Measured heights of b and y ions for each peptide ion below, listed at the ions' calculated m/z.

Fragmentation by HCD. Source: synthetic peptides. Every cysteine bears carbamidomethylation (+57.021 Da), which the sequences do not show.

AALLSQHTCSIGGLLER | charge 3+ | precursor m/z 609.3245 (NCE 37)
- 143.081 / 360 [b2+]
- 175.119 / 360 [y1+]
- 256.166 / 380 [b3+]
- 304.162 / 70 [y2+]
- 369.250 / 20 [b4+]
- 417.246 / 140 [y3+]
- 530.330 / 40 [y4+]
- 535.258 / 20 [b10++]
- 587.351 / 170 [y5+]
- 621.817 / 360 [y11++]
- 644.373 / 999 [y6+]
- 648.822 / 70 [b13++]
- 685.846 / 20 [y12++]
- 729.362 / 200 [y13++]
- 757.457 / 170 [y7+]
- 785.904 / 130 [y14++]
- 826.427 / 30 [b16++]
- 842.446 / 60 [y15++]
- 844.489 / 300 [y8+]
- 1004.519 / 490 [y9+]
- 1069.510 / 40 [b10+]
- 1105.567 / 639 [y10+]
- 1242.626 / 200 [y11+]
- 1296.636 / 30 [b13+]
- 1370.685 / 10 [y12+]
- 1457.717 / 30 [y13+]

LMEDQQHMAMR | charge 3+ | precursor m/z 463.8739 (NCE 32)
- 175.119 / 340 [y1+]
- 245.132 / 150 [b2+]
- 306.159 / 220 [y2+]
- 323.152 / 200 [y5++]
- 377.197 / 619 [y3+]
- 387.181 / 50 [y6++]
- 451.210 / 110 [y7++]
- 508.237 / 809 [y4+]
- 508.724 / 480 [y8++]
- 573.245 / 749 [y9++]
- 638.765 / 629 [y10++]
- 645.296 / 999 [y5+]
- 773.355 / 360 [y6+]
- 901.413 / 120 [y7+]
- 1016.440 / 140 [y8+]
- 1145.483 / 40 [y9+]

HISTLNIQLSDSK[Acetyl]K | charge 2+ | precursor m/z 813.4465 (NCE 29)
- 147.113 / 60 [y1+]
- 251.150 / 769 [b2+]
- 317.218 / 80 [y2+]
- 338.182 / 80 [b3+]
- 390.224 / 10 [b7++]
- 404.250 / 150 [y3+]
- 439.230 / 40 [b4+]
- 519.277 / 70 [y4+]
- 552.314 / 60 [b5+]
- 606.309 / 190 [y5+]
- 666.357 / 90 [b6+]
- 719.393 / 150 [y6+]
- 744.917 / 10 [y13++]
- 779.441 / 110 [b7+]
- 847.452 / 150 [y7+]
- 907.500 / 90 [b8+]
- 960.536 / 110 [y8+]
- 1020.584 / 70 [b9+]
- 1074.579 / 230 [y9+]
- 1107.616 / 30 [b10+]
- 1187.663 / 100 [y10+]
- 1222.643 / 50 [b11+]
- 1288.711 / 120 [y11+]
- 1309.675 / 30 [b12+]
- 1375.743 / 999 [y12+]
- 1479.780 / 30 [b13+]
- 1488.827 / 120 [y13+]